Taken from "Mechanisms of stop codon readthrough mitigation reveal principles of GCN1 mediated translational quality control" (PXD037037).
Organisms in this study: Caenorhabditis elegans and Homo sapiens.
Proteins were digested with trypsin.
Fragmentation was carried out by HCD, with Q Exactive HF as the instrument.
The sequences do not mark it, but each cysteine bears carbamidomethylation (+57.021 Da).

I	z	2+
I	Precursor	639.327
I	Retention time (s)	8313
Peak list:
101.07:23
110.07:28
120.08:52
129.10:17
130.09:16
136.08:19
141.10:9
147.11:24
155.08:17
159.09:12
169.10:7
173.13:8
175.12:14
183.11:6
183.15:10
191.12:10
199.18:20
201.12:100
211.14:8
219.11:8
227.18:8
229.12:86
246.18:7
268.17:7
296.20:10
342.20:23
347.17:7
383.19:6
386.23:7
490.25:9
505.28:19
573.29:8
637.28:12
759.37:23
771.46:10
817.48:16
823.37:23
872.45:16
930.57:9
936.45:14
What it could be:
1) DLLLWM[Oxidation]DEVK, 0.99
Chemical formula: C58H92N12O18S; Calculated mass: 1276.6373 Da; Share of listed intensity explained: 57%; Cleavages seen: 7 of 9; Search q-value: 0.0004; From protein: Spectrin beta chain (unc-70, E0AHA7); Residues: 1981-1990; Neutral mass: 1276.639 Da; Residues the ladder does not order: D1-L2, D7-E8
Peak identities:
mz,ion
147.11,y1
246.18,y2
490.25,y4
637.28,y5
823.37,y6
936.45,y7
229.12,b2
342.20,b3
129.10,y1-H2O
130.09,y1-NH3
573.29,y5-CH4SO
759.37,y6-CH4SO
872.45,y7-CH4SO
201.12,a2
199.18,internal LL-CO
227.18,internal LL
159.09,immonium W